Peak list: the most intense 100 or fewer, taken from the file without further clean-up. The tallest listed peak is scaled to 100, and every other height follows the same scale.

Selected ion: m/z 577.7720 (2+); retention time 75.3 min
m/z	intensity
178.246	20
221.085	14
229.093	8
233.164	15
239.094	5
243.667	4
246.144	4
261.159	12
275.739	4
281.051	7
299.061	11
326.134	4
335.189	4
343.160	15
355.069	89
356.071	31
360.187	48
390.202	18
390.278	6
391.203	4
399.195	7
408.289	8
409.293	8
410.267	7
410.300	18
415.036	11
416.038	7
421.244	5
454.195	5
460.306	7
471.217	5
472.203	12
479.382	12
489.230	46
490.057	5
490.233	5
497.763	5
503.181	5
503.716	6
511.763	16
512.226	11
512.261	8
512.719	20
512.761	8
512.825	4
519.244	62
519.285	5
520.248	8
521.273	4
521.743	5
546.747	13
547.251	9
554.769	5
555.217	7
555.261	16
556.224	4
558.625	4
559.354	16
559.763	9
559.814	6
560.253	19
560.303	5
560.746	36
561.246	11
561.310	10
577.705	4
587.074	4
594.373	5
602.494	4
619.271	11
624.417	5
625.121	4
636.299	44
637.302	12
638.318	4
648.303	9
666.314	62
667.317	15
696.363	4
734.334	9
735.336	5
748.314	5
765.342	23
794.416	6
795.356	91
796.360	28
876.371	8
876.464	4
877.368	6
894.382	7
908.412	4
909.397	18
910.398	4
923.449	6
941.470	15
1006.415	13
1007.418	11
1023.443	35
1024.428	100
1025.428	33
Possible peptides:
- FLEEFENNL (prob. 0.99)
Elemental formula: C53H75N11O18
Calculated mass: 1153.5292 Da
Explained intensity: 46%
Bond coverage: 7 of 8
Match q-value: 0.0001
Source protein: Rap guanine nucleotide exchange factor 2 (RAPGEF2, Q9Y4G8)
Residues: 353-361
Species: Homo sapiens
Precursor neutral mass: 1153.529 Da
Stretches of unproven order: F1-L2
Fragment annotation: 795.356 b(6), 666.314 b(5), 519.244 b(4), 360.187 y(3), 489.230 y(4), 636.299 y(5), 1023.443 b(8), 796.360 b(6) iso1, 765.342 y(6), 909.397 b(7), 390.202 b(3), 667.317 b(5) iso1, 233.164 a(2), 343.160 y(3)-NH3, 1006.415 b(8)-NH3, 261.159 b(2), 637.302 y(5) iso1, 472.203 y(4)-NH3, 619.271 y(5)-NH3, 1007.418 b(8)-NH3 iso1, 648.303 b(5)-H2O, 876.371 y(7)-H2O, 520.248 b(4) iso1, 229.093 internal NN, 894.382 y(7), 877.368 y(7)-H2O iso1, 471.217 y(4)-H2O, 748.314 y(6)-NH3, 490.233 y(4) iso1, 638.318 a(5), 910.398 b(7) iso1, 246.144 y(2), 391.203 b(3) iso1

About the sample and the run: The sample originates from Homo sapiens. Sample conditions: material: CD34-enriched hematopoietic progenitor cells from mobilized blood; clinical group: benign (no hematological malignancy); extract: HLA class I peptides (W6/32 immunoaffinity); method: nano-LC-MS/MS, Orbitrap Fusion Lumos, CID, positive. No protease was added before measurement. The fragments were produced by CID.